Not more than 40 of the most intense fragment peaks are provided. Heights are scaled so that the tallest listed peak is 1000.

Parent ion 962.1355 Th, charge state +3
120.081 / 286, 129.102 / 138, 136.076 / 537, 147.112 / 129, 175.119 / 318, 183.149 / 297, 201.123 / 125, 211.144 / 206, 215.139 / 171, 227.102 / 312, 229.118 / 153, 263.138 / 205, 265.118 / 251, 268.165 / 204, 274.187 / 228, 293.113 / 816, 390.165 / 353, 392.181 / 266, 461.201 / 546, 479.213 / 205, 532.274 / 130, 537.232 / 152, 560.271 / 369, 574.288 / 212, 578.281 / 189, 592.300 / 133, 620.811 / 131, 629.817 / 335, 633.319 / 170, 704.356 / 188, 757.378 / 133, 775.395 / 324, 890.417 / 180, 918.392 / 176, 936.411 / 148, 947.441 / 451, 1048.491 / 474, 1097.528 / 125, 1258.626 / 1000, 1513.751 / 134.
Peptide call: YEVSVIPEYFSGPGTPLTGN[+0.9840]AATEEVR
Reliability: confident, 99%
Alternatives: none
Monoisotopic mass: 2883.3814 Da
Precursor mass error: +1.1 ppm
From protein: Collagen alpha-1(XII) chain (COL12A1, Q99715)
Location: 788-814
Taxon: Homo sapiens
Precursor neutral mass: 2883.385 Da
Residues the ladder does not order: Y1-E2, P7-G12, P13-T15, P16-L17
Identified fragments: 1258.63 y12; 293.11 b2; 461.20 b4-H2O; 136.08 immonium Y; 1048.49 y10; 947.44 y9; 560.27 b5-H2O; 390.17 PEY internal; 629.82 y12 2+; 775.40 y7; 175.12 y1; 227.10 PE internal; 183.15 IP-CO internal; 120.08 immonium F; 392.18 b3; 265.12 a2; 274.19 y2; 211.14 IP internal; 479.21 b4; 578.28 b5; 704.36 y6; 890.42 y8; 215.14 LT internal; 633.32 y5; 229.12 EV internal; 537.23 PEYF internal; 1513.75 y15; 757.38 y15 2+; 620.81 y12-H2O 2+; 532.27 y4; 201.12 EV-CO internal; 1097.53 y21 2+

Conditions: Source species: Homo sapiens. Sample details: material: dental calculus; extract: EDTA demineralization, FASP tryptic digest. Peptides were generated by digestion with trypsin. Run on Q Exactive HF.